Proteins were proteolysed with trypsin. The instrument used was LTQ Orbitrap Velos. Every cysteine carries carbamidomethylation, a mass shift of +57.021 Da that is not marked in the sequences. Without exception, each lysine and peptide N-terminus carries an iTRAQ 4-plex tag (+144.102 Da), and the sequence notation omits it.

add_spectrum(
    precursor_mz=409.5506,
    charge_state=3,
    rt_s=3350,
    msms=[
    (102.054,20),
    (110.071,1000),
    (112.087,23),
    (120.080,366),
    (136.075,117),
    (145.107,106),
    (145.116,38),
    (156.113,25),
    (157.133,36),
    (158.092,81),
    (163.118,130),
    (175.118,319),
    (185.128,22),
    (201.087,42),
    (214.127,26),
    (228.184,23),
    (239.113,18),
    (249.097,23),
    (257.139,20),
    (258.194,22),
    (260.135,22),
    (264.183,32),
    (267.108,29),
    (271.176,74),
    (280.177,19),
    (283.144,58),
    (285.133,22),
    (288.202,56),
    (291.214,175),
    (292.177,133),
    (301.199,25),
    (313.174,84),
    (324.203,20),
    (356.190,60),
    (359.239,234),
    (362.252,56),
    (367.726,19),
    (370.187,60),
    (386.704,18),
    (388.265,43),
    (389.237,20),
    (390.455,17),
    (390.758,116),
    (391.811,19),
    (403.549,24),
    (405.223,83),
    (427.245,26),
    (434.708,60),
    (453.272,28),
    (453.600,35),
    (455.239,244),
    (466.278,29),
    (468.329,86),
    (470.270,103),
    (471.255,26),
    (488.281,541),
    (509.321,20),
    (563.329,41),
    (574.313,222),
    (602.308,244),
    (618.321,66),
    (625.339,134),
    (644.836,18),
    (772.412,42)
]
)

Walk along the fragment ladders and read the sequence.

The precursor ion (m/z 409.5506, charge 3+) has a neutral mass of 1225.630 Da.

y series, read from the C-terminus, beginning at water plus a proton (19.018):
y1 175.118: +156.100 = R
y2 288.202: +113.084 = L/I
y3 359.239: +71.037 = A
y4 488.281: +129.042 = E
y5 625.339: +137.058 = H
y6 772.412: +147.073 = F
Going from the last y ion to the whole peptide (MH+): 454.23 = perhaps F + Y, after taking off the terminal +144.10 (order unknown)

Series: b; read from: N-terminus; start: a proton (1.007):
b1 292.177: +291.170 = F with the terminal +144.10
b2 455.239: +163.062 = Y
b3 602.308: +147.069 = F

It matches FYFHEALR, which is 1225.637 Da by calculation. The ladders do not distinguish L from I.

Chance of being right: 99%
Peak labels: imm. H (110.071); y4 (488.281); imm. F (120.080); y1 (175.118); b2 (455.239); b3 (602.308); y3 (359.239); a3 (574.313); y5 (625.339); b1 (292.177); imm. Y (136.075); cleaved tag (145.107); y4-H2O (470.270); y5²⁺ (313.174); y1-NH3 (158.092); y2-NH3 (271.176); b5²⁺ (434.708); b4²⁺ (370.187); y2 (288.202); EA internal (201.087); y6 (772.412); AL-CO internal (157.133); a1 (264.183); HE internal (267.108); a2 (427.245); y4-NH3 (471.255); precursor-H2O³⁺ (403.549); imm. R-NH3 (112.087); HE-H2O internal (249.097); FH internal (285.133); AL internal (185.128); imm. E (102.054); FH-CO internal (257.139); y6²⁺ (386.704); HE-CO internal (239.113)